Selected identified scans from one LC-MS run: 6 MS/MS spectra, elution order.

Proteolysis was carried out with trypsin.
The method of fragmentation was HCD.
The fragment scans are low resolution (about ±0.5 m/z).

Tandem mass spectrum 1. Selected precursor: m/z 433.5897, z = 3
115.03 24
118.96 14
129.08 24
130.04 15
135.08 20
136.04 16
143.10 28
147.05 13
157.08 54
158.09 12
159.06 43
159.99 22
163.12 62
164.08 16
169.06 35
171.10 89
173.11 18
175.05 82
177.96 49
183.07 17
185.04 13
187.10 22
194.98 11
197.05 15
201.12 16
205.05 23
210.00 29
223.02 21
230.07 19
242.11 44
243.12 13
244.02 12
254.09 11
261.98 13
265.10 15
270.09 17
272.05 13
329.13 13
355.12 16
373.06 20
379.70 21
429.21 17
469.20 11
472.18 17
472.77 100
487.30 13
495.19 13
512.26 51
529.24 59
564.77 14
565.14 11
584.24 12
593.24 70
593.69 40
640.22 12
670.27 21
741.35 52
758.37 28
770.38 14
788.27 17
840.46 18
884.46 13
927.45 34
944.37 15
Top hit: LGAISVTQPTRR 0.99
Modifications: none
Monoisotopic mass: 1297.7466 Da
Intensity explained: 44%
Bonds covered: 9 of 11
Order not fixed by the main ion series: P9-R11
Matched peaks:
143.10 → a2
157.08 → y1-H2O
171.10 → b2
175.05 → y1
242.11 → b3
265.10 → y4++
329.13 → y5++
355.12 → b4
379.70 → y6++
429.21 → y7++
472.77 → y8++
512.26 → y4-NH3
529.24 → y4
564.77 → y10++
593.24 → y11++
758.37 → y6
770.38 → b8
840.46 → y7-NH3

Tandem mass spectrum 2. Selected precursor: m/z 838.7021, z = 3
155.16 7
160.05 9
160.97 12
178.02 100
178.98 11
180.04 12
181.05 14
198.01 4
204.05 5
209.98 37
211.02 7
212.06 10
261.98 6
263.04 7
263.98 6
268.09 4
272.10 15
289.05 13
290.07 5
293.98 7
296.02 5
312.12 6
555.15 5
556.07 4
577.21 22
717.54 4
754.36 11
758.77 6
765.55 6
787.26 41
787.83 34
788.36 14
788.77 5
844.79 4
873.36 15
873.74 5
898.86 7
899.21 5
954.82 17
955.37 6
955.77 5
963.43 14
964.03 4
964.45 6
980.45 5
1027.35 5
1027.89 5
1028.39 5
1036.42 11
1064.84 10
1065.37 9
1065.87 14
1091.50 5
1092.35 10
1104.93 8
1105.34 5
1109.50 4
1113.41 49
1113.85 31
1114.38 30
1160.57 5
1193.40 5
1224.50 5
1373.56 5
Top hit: C(cam)QPGYYGDGFQC(cam)TPEPTQRPR 0.99
Modifications: carbamidomethylation on C1 and carbamidomethylation on C12
Monoisotopic mass: 2513.0852 Da
Intensity explained: 27%
Bonds covered: 9 of 20
Order not fixed by the main ion series: C1-Q2, G9-E15, P16-R19, P20-R21
Matched peaks:
272.10 → y2
289.05 → b2
754.36 → y6
787.26 → y13++
844.79 → y14++
873.36 → y15++
954.82 → y16++
963.43 → y8-NH3
1036.42 → y17++
1064.84 → y18++
1113.41 → y19++
1224.50 → y10-NH3

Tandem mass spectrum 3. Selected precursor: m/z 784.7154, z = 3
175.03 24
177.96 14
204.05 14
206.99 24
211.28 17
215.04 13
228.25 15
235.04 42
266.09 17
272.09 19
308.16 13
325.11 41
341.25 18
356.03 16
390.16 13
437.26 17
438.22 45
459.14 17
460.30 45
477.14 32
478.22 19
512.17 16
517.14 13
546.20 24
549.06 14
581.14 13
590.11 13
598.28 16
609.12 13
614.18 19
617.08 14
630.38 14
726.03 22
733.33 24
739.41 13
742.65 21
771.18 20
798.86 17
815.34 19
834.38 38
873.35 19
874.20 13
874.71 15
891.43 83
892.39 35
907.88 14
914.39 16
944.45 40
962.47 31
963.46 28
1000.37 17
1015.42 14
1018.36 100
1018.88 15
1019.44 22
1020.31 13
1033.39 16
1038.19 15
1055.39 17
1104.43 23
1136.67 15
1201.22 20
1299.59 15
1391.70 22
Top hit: SFLEINEQGTEAAAGTGSEVSVR 0.99
Modifications: none
Monoisotopic mass: 2351.1241 Da
Intensity explained: 46%
Bonds covered: 12 of 22
Order not fixed by the main ion series: S1-F2, L3-E4, I5-Q8, T10-E11, G17-E19, V20-V22
Matched peaks:
175.03 → y1
206.99 → a2
235.04 → b2
459.14 → b4-H2O
460.30 → y4
477.14 → b4
517.14 → y11++
733.33 → y7
815.34 → b7-H2O
834.38 → y8
891.43 → y9
892.39 → y9 iso1
944.45 → y10-H2O or b8-NH3
962.47 → y10
1000.37 → b9-H2O
1015.42 → y11-H2O
1018.36 → b9
1033.39 → y11
1104.43 → y12
1391.70 → y15

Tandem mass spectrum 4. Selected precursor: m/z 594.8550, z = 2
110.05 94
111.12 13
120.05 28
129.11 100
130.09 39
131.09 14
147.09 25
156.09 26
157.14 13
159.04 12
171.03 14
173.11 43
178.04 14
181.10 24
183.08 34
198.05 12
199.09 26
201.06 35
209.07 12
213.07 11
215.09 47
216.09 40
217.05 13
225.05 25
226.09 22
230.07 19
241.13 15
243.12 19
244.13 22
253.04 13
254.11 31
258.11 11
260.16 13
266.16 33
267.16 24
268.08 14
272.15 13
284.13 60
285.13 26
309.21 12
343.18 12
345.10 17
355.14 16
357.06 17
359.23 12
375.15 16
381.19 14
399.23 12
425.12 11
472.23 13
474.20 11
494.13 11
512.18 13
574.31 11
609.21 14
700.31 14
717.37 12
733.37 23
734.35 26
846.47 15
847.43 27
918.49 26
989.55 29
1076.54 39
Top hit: ISAALC(cam)TLVLK 0.99
Modifications: carbamidomethylation on C6
Monoisotopic mass: 1187.6948 Da
Intensity explained: 29%
Bonds covered: 8 of 10
Order not fixed by the main ion series: I1-S2, C6-T7
Matched peaks:
129.11 → y1-H2O
147.09 → y1
173.11 → a2
183.08 → b2-H2O
201.06 → b2
243.12 → y2-NH3
244.13 → a3
254.11 → b3-H2O
260.16 → y2
272.15 → b3
343.18 → b4
359.23 → y3
472.23 → y4
717.37 → b7
733.37 → y6
846.47 → y7

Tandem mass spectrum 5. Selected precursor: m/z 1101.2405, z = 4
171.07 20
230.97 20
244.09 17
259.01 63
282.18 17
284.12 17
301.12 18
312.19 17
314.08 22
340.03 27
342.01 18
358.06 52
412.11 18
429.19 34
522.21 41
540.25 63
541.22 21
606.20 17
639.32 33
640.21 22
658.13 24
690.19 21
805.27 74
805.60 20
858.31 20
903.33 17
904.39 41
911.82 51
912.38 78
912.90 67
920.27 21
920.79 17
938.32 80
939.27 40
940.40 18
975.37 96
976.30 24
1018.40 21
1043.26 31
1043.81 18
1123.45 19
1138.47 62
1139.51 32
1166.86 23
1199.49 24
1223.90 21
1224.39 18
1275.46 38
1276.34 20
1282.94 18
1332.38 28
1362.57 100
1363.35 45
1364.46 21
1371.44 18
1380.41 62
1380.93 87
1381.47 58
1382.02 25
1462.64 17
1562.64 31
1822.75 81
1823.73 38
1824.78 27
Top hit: EEVVTVGNSVDQGLSQPTDDSC(cam)FDPYTVSHYAVGEEWER 0.90
Modifications: carbamidomethylation on C22
Monoisotopic mass: 4400.9292 Da
Intensity explained: 53%
Bonds covered: 15 of 38
Order not fixed by the main ion series: V4-Q16, T18-D19, C22-D24, P25-Y26, T27-V28, G34-R39
Matched peaks:
230.97 → a2
259.01 → b2
340.03 → b3-H2O
358.06 → b3
429.19 → a4
540.25 → b5-H2O
541.22 → b5-H2O iso1
639.32 → b6-H2O
805.27 → y6
904.39 → y7
911.82 → y15++
920.79 → y23+++ or b18++
975.37 → y8
976.30 → y8 iso1
1123.45 → y18++
1138.47 → y9
1139.51 → y9 iso1
1166.86 → y19++
1223.90 → y20++
1275.46 → y10
1276.34 → y10 iso1
1332.38 → y22++
1362.57 → y11
1380.93 → y23++
1562.64 → y13
1822.75 → y15
1823.73 → y15 iso1

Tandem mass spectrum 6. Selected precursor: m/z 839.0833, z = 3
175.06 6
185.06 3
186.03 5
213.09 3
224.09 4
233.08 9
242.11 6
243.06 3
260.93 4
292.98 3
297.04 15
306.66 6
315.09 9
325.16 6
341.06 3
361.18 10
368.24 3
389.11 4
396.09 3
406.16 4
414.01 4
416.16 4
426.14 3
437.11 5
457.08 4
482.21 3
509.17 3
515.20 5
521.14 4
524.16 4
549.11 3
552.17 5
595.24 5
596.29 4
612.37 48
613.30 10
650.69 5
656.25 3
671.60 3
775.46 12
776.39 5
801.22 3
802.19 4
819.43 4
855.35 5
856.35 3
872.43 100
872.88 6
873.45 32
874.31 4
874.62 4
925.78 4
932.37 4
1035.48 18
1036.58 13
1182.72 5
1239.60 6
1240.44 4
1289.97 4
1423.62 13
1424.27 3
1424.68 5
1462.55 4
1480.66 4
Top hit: EGQVLEYLC(cam)PSGFYPYPVQIR 0.99
Modifications: carbamidomethylation on C9
Monoisotopic mass: 2514.2253 Da
Intensity explained: 59%
Bonds covered: 15 of 20
Order not fixed by the main ion series: E1-Q3, L5-E6, P10-S11, Q19-I20
Matched peaks:
175.06 → y1
297.04 → b3-H2O
306.66 → y5++
315.09 → b3
396.09 → b4-H2O
414.01 → b4
416.16 → y3
515.20 → y4
612.37 → y5
613.30 → y5 iso1
656.25 → b6
775.46 → y6
776.39 → y6 iso1
819.43 → b7
872.43 → y7
932.37 → b8
1035.48 → y8
1036.58 → y8 iso1
1182.72 → y9
1239.60 → y10
1240.44 → y10 iso1
1423.62 → y12
1480.66 → b13